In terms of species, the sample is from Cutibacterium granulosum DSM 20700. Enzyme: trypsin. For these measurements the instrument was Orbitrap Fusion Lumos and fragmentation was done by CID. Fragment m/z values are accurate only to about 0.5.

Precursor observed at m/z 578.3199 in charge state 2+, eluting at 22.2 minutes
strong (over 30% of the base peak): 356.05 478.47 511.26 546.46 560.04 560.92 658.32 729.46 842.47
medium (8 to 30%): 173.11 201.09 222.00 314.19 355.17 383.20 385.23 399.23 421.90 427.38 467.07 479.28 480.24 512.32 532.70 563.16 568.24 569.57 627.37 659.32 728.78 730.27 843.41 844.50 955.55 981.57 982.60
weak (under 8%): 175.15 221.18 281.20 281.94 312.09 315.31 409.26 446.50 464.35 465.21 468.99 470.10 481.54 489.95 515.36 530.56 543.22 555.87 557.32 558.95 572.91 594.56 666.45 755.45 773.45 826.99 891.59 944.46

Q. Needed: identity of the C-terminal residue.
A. R, arginine.

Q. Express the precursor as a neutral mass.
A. 1154.625 Da, obtained as 2 × (m/z − 1.00728).

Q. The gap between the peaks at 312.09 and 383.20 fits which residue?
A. Measured gap 71.11 versus residue mass 71.04: a match to alanine (A).

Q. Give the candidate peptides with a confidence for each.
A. TVILAM[Oxidation]GAAHR
How sure: 0.99

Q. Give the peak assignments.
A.
729.46,y7
842.47,y8
478.47,y9++
658.32,y6
511.26,y5
569.57,precursor-H2O++
383.20,y3
314.19,b3
201.09,b2
730.27,y7 13C
427.38,b4
981.57,b10
844.50,b9
843.41,y8 13C
173.11,a2
512.32,y5 13C
659.32,y6 13C
955.55,y9
421.90,y8++
627.37,b6-H2O
399.23,a4
312.09,y2
409.26,b4-H2O
755.45,b8-H2O
175.15,y1
773.45,b8

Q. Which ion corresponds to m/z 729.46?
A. Ion: y7. m/z: 729.46. Corresponds to the last 7 residues (AMGAAHR), charge 1+.